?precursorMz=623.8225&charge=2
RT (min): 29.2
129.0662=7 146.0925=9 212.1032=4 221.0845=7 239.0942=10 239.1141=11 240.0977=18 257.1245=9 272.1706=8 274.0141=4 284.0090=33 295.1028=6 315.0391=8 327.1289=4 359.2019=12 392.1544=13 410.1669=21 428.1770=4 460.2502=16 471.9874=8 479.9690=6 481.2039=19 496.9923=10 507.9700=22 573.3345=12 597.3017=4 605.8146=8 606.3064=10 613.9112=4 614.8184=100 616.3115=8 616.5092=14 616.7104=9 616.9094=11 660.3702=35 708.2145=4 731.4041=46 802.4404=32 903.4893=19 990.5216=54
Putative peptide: QQSTAASLTSPR
Estimated probability: 99%
PTMs: none; Molecular formula: C50H87N17O20; Species: Homo sapiens; Residues whose order the peaks leave open: P11-R12
Peaks accounted for: 239.1141 b2-H2O+, 240.0977 b2-NH3+, 257.1245 b2+, 272.1706 y2+, 327.1289 b3-NH3+, 359.2019 y3+, 428.1770 b4-NH3+, 460.2502 y4+, 573.3345 y5+, 614.8184 prec-H2O++, 660.3702 y6+, 731.4041 y7+, 802.4404 y8+, 903.4893 y9+, 990.5216 y10+

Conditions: The sample was obtained from Homo sapiens. MS/MS fragmentation: HCD.